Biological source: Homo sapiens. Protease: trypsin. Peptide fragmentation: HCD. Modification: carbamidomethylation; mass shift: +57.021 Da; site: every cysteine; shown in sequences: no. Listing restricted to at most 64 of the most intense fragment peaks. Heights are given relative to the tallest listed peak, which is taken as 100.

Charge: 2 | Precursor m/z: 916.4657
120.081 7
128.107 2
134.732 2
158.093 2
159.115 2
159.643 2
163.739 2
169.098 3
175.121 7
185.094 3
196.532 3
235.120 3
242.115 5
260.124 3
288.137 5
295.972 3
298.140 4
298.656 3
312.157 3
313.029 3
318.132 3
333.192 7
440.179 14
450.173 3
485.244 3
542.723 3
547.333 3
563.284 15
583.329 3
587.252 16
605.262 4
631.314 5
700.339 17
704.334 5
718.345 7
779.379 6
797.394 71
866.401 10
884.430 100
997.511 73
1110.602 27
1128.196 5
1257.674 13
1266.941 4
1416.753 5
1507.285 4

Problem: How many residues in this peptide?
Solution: 17 residues long.

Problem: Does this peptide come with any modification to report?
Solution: None to report.

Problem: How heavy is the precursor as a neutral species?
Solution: It is 1830.917 Da, since (m/z − 1.00728) × 2 gives that value.

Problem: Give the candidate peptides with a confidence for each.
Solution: VSETGTFLISPHTEASR
Conf.: 0.99

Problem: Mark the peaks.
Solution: y8 (884.430), y9 (997.511), y7 (797.394), y10 (1110.602), y6 (700.339), y5 (563.284), y11 (1257.674), y3 (333.192), y1 (175.121), Imm-F (120.081), y7-H2O (779.379), int TGT-H2O (242.115), b7-H2O (704.334), b3-H2O (298.140), int PH (235.120), b2-H2O (169.098), int SET (318.132), int TGT (260.124), int SP (185.094), y1-NH3 (158.093), a2 (159.115)